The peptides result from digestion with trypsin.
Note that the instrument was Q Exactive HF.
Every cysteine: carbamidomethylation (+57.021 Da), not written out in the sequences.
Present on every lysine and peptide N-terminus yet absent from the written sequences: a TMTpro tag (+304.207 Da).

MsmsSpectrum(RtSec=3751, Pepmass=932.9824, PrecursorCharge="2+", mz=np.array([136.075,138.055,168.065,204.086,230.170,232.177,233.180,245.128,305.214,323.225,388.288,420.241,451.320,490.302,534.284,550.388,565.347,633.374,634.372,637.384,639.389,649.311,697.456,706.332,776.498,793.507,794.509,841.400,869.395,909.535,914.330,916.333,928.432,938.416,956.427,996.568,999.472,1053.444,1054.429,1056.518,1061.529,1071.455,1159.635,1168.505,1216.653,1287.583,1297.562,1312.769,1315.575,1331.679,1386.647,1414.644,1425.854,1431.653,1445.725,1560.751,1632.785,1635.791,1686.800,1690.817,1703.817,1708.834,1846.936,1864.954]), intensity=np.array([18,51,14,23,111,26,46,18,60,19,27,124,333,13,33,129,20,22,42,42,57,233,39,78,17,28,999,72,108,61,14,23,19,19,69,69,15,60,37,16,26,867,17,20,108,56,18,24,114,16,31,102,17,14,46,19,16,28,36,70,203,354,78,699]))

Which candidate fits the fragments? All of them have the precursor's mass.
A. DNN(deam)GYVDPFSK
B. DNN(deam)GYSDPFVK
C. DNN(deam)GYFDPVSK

It is B, DNN(deam)GYSDPFVK. Matched b and y ions stand at 12 for A, 20 for B and 12 for C.

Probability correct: 0.99
Assigned peaks: 451.32 [y1+], 550.39 [y2+], 697.46 [y3+], 794.51 [y4+], 909.54 [y5+], 996.57 [y6+], 1159.64 [y7+], 1216.65 [y8+], 1331.68 [y9+], 1445.73 [y10+], 420.24 [b1+], 534.28 [b2+], 649.31 [b3+], 706.33 [b4+], 869.40 [b5+], 956.43 [b6+], 1071.46 [b7+], 1168.51 [b8+], 1315.58 [b9+], 1414.64 [b10+], 776.50 [y4-H2O+], 938.42 [b6-H2O+], 1053.44 [b7-H2O+], 1054.43 [b7-NH3+], 1297.56 [b9-H2O+], 841.40 [a5+], 928.43 [a6+], 1287.58 [a9+], 1386.65 [a10+], 1864.95 [precursor+], 245.13 [internal-PF], 136.08 [imm Y], 305.21 [whole tag]